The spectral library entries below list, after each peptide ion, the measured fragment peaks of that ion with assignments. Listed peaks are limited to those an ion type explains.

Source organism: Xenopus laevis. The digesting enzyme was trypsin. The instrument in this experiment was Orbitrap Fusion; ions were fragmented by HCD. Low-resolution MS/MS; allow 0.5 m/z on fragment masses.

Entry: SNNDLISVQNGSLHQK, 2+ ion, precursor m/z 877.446
129.1 <22> [y1-H2O]
275.1 <16> [y2]
412.2 <11> [y3]
414.2 <12> [b4-NH3]
431.1 <41> [b4]
516.2 <16> [a5]
544.2 <15> [b5]
606.3 <11> [y11++]
777.2 <17> [y14++]
783.4 <17> [y7]
911.4 <20> [y8]
1010.5 <9> [y9]
1097.6 <100> [y10]
1098.5 <30> [y10 isotope]
1210.6 <29> [y11]
1211.7 <13> [y11 isotope]
Confidence in the match: very high

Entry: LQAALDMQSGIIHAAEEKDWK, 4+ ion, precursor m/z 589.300
242.1 <82> [b2]
313.1 <36> [b3]
333.2 <68> [y2]
367.2 <21> [b4-NH3]
384.3 <20> [b4]
448.3 <18> [y3]
557.4 <52> [y9++]
612.3 <65> [b6]
670.3 <26> [y11++]
699.2 <39> [y12++]
742.6 <100> [y13++]
806.6 <26> [y14++]
905.3 <26> [y7]
929.7 <30> [y16++]
976.4 <49> [y8]
1113.5 <32> [y9]
1114.4 <27> [y9 isotope]
1226.6 <12> [y10]
1227.6 <10> [y10 isotope]
Confidence in the match: very high

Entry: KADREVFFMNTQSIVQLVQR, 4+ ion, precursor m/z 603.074
175.1 <30> [y1]
286.2 <13> [y2-NH3]
303.2 <16> [y2]
371.8 <11> [y6++]
402.3 <39> [y3]
497.4 <34> [b8++]
515.3 <61> [y4]
516.2 <19> [y4 isotope]
562.8 <39> [b9++]
619.9 <40> [b10++]
643.3 <86> [y5]
644.3 <47> [y5 isotope]
670.4 <38> [b11++]
734.6 <25> [b12++]
742.4 <100> [y6]
743.4 <54> [y6 isotope]
769.0 <45> [b13-H2O++]
778.3 <28> [b13++]
825.5 <11> [b14-H2O++]
834.6 <13> [b14++]
855.5 <18> [y7]
942.5 <32> [y8]
976.5 <14> [b8-NH3]
993.4 <10> [b8]
1107.5 <6> [b9-NH3]
1124.6 <14> [b9]
1125.5 <8> [b9 isotope]
Confidence in the match: very high

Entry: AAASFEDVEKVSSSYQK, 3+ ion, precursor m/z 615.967
129.1 <45> [y1-H2O]
136.1 <27> [immonium Y]
143.1 <100> [b2]
147.1 <25> [y1]
214.2 <23> [b3]
258.1 <13> [y2-NH3]
438.1 <7> [y3]
594.3 <22> [y5-H2O]
612.2 <15> [y5]
699.4 <55> [y6]
700.3 <19> [y6 isotope]
773.4 <51> [y13++]
780.4 <8> [y7-H2O]
798.4 <43> [y7]
799.4 <12> [y7 isotope]
808.1 <15> [y14-H2O++]
817.0 <65> [y14++]
852.5 <77> [y15++]
909.4 <7> [y8-NH3]
926.4 <29> [y8]
927.4 <13> [y8 isotope]
1055.5 <27> [y9]
1056.5 <9> [y9 isotope]
1154.5 <10> [y10]
1155.6 <5> [y10 isotope]
1269.6 <12> [y11]
1270.6 <10> [y11 isotope]
1398.6 <5> [y12]
Confidence in the match: very high

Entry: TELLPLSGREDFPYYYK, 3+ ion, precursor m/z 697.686
129.1 <10> [y1-H2O]
136.0 <22> [immonium Y]
147.1 <12> [y1]
203.1 <41> [a2]
231.1 <75> [b2]
310.1 <23> [y2]
326.2 <4> [b3-H2O]
344.1 <42> [b3]
429.3 <3> [a4]
457.3 <2> [b4]
473.2 <9> [y3]
474.3 <3> [y3 isotope]
649.4 <7> [b6-H2O]
650.4 <3> [b6-H2O isotope]
669.4 <3> [y10++]
713.0 <4> [y11++]
733.3 <8> [y5]
769.5 <5> [y12++]
809.0 <5> [y13-H2O++]
818.0 <100> [y13++]
874.9 <16> [y14++]
880.4 <7> [y6]
930.9 <13> [y15++]
1424.6 <3> [y11]
1438.7 <4> [b13-NH3]
1634.8 <3> [y13]
Confidence in the match: very high